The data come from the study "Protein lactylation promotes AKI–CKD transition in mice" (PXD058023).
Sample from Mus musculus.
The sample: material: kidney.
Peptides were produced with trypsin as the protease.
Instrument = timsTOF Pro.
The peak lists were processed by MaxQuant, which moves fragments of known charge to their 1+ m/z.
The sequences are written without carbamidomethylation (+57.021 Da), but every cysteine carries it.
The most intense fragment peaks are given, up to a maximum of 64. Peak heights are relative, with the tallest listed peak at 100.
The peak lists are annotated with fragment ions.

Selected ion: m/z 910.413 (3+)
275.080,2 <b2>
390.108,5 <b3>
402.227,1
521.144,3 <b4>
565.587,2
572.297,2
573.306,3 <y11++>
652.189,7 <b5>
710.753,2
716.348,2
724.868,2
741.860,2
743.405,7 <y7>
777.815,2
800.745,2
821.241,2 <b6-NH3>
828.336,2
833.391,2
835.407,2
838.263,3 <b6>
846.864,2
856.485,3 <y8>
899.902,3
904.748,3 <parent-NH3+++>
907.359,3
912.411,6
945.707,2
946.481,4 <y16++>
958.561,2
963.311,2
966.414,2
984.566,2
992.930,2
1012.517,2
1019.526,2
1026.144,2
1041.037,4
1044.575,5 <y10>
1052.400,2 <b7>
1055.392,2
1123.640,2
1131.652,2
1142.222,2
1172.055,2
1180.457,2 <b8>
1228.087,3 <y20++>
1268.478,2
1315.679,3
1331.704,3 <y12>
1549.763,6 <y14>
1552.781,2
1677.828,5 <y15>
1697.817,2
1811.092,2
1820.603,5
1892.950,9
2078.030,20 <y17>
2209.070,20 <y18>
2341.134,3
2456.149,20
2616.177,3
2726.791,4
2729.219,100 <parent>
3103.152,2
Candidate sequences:
1. NCDMMWK[hydroxyisobutyryl]QSMWTSTISSHLATK 0.90
Monoisotopic mass: 2728.2117 Da
Backbone bonds with an ion: 12 of 21
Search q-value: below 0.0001
Source protein: Dihydropteridine reductase (Qdpr, Q8BVI4)
Organism: Mus musculus
Residues whose order the peaks leave open: N1-C2, S9-M10, S13-T14, S16-K22